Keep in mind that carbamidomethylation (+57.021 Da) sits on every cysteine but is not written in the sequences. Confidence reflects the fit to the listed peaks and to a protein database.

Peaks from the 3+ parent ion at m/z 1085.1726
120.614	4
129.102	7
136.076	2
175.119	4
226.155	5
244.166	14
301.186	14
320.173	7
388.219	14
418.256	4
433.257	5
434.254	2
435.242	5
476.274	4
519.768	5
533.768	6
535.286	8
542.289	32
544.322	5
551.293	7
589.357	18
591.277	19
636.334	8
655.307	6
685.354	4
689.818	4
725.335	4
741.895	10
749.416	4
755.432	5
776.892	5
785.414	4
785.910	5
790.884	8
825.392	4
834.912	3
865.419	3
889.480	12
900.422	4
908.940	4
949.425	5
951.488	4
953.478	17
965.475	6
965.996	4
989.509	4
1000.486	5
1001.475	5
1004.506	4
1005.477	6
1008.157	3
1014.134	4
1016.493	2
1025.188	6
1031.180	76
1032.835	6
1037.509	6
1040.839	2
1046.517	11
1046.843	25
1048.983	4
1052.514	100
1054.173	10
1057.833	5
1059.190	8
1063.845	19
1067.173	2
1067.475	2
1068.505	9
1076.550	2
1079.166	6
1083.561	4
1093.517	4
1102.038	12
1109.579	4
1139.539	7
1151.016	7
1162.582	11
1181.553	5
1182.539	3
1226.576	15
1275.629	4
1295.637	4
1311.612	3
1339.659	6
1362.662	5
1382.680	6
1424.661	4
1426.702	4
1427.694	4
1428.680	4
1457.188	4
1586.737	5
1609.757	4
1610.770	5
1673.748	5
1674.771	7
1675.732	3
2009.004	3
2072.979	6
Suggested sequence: RYRLPS[Phospho]NVDQSALSCSLSADGM[Oxidation]LTFSGPK (confidence 95%)
Formula: C134H218N39O49PS2 | Theoretical neutral mass: 3252.4945 Da | Source protein: Alpha-crystallin A chain (CRYAA, P02470) | Location: 117-145 | Precursor neutral mass: 3252.496 Da | Residues whose order the peaks leave open: R1-Y2, P5-V8, S11-L13, G21-M22, P28-K29
Annotated peaks: [(129.10, "y1-H2O"), (136.08, "imm. Y"), (226.16, "y2-H2O"), (244.17, "y2"), (301.19, "y3"), (320.17, "b2"), (388.22, "y4"), (433.26, "internal YRL"), (435.24, "b7-H3PO4²⁺"), (476.27, "b3"), (533.77, "b8²⁺"), (535.29, "y5"), (542.29, "b9-H3PO4²⁺"), (589.36, "b4"), (591.28, "b9²⁺"), (636.33, "y6"), (655.31, "b10²⁺"), (685.35, "b12-H3PO4²⁺"), (689.82, "b11-H2O²⁺"), (725.34, "b12-H2O²⁺"), (741.90, "b13-H3PO4²⁺"), (749.42, "y7"), (755.43, "b6-H3PO4"), (785.41, "b14-H3PO4²⁺"), (785.91, "b14-H3PO4²⁺ M+1"), (790.88, "b13²⁺"), (825.39, "b14-H2O²⁺"), (865.42, "b15-H3PO4²⁺"), (889.48, "y9-CH4SO"), (908.94, "b16-H3PO4²⁺"), (949.43, "b7-H2O"), (953.48, "y9"), (965.48, "b17-H3PO4²⁺"), (1004.51, "y10-CH4SO"), (1005.48, "b17-H2O²⁺"), (1048.98, "b18-H2O²⁺"), (1052.51, "prec-H3PO4³⁺"), (1063.85, "prec-CH4SO³⁺"), (1068.51, "y10"), (1079.17, "prec-H2O³⁺"), (1083.56, "b9-H3PO4"), (1093.52, "b19²⁺"), (1102.04, "b20-H3PO4²⁺"), (1139.54, "y11"), (1151.02, "b20²⁺"), (1162.58, "y12-CH4SO"), (1181.55, "b9"), (1226.58, "y12"), (1339.66, "y13"), (1424.66, "b25-H2O²⁺"), (1426.70, "y14"), (1427.69, "y14 M+1"), (1586.74, "y15"), (1609.76, "y16-CH4SO"), (1610.77, "y16-CH4SO M+1"), (1673.75, "y16"), (2072.98, "y20")]

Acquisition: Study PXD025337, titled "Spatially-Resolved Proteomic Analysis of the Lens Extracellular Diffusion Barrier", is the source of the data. This one is from Bos taurus. Recorded for this sample: material: lens cortex (laser capture microdissected). Digested with trypsin. Acquired on Q Exactive Plus with HCD.